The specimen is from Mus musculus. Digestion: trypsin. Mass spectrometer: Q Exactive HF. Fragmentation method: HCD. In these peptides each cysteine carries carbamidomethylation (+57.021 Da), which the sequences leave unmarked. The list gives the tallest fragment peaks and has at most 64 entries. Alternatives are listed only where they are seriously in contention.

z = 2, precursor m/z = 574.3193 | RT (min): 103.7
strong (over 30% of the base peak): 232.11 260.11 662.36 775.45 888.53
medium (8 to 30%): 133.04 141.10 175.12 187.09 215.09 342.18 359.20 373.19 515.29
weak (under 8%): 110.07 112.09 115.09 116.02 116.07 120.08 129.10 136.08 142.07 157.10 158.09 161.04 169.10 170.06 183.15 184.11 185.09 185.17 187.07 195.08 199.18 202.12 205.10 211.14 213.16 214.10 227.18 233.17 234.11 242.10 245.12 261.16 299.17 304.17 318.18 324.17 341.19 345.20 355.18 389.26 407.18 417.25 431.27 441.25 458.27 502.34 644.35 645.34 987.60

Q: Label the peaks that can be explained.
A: y1 +R = 175.12, y3 +PS = 359.20, y4 +V = 458.27, y5 +G = 515.29, y6 +F = 662.36, y7 +I = 775.45, y8 +L = 888.53, y9 +V = 987.60, b2 +CV = 260.11, b3 +L = 373.19, y1-NH3 = 158.09, y2-NH3 = 245.12, y3-H2O = 341.19, y3-NH3 = 342.18, y4-NH3 = 441.25, y6-H2O = 644.35, y6-NH3 = 645.34, b2-H2O = 242.10, b3-H2O = 355.18, a1 = 133.04, a2 = 232.11, a3 = 345.20, int(GV-CO) = 129.10, int(GV) = 157.10, int(PS) = 185.09, int(VL-CO) = 185.17, int(LI-CO) = 199.18, int(FG) = 205.10, int(VL) = 213.16, int(LI) = 227.18, int(IF-CO) = 233.17, int(IF) = 261.16, int(FGV) = 304.17, int(IFG) = 318.18, int(IFGV) = 417.25, int(LIFG) = 431.27, imm. R-NH3 = 112.09, imm. F = 120.08

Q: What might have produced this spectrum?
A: CVLIFGVPSR
Match confidence: secure

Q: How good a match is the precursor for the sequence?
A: Theoretical m/z 574.3183; mass error +1.8 ppm.

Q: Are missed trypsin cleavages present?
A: Zero.